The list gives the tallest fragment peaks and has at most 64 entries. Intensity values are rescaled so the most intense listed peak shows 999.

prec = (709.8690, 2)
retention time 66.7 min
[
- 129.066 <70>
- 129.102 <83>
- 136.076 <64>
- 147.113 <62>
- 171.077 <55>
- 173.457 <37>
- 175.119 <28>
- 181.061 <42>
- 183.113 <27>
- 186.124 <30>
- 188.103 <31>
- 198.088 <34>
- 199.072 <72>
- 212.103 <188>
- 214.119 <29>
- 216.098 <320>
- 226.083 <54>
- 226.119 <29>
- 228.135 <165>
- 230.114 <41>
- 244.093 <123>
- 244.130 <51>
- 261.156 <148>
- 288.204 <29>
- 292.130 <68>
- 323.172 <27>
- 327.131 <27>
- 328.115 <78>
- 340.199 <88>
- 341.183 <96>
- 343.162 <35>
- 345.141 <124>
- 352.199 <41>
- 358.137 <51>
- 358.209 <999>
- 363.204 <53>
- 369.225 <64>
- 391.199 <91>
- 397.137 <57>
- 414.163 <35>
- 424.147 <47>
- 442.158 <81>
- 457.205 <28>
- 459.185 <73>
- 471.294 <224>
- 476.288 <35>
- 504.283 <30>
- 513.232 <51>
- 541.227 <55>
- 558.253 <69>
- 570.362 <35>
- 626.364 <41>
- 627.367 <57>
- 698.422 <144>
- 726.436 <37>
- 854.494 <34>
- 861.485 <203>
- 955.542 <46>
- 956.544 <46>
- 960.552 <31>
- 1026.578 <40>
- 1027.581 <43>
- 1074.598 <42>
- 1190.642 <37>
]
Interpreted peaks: 358.21 [y3], 216.10 [b2], 471.29 [y4], 861.49 [y8], 212.10 [internal PN], 228.14 [internal GAV], 261.16 [y2], 698.42 [y7], 345.14 [b3], 244.09 [internal NE], 341.18 [y3-NH3], 391.20 [internal VYGA], 340.20 [y3-H2O], 129.10 [y1-H2O], 442.16 [b4-NH3], 328.12 [b3-NH3], 459.19 [b4], 199.07 [b2-NH3], 129.07 [internal GA], 558.25 [b5], 292.13 [internal YGA], 136.08 [imm Y], 147.11 [y1], 541.23 [b5-NH3], 226.08 [internal NE-H2O], 358.14 [internal NEN], 244.13 [y2-NH3], 1074.60 [y10], 343.16 [internal ENV], 570.36 [y5], 198.09 [b2-H2O], 188.10 [a2], 960.55 [y9], 186.12 [internal NV-CO], 214.12 [internal NV], 457.21 [internal NENV], 327.13 [b3-H2O]
Assignment: TNENVYGAVLPNK
Probability correct: 99%
Monoisotopic mass: 1417.7201 Da
Cleavages seen: 10 of 12
Protein: Peptidase S8/S53 domain-containing protein (HMPREF0397_0469, D5RB84)

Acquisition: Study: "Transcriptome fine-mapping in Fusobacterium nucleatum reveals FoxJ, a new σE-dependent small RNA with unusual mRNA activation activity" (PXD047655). Species sampled: Fusobacterium nucleatum subsp. nucleatum ATCC 23726. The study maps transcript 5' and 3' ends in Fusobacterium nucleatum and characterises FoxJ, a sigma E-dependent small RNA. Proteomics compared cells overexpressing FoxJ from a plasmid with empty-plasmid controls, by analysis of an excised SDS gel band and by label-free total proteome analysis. The protein sample was treated with trypsin for digestion. Data were collected with HCD fragmentation on Orbitrap Fusion.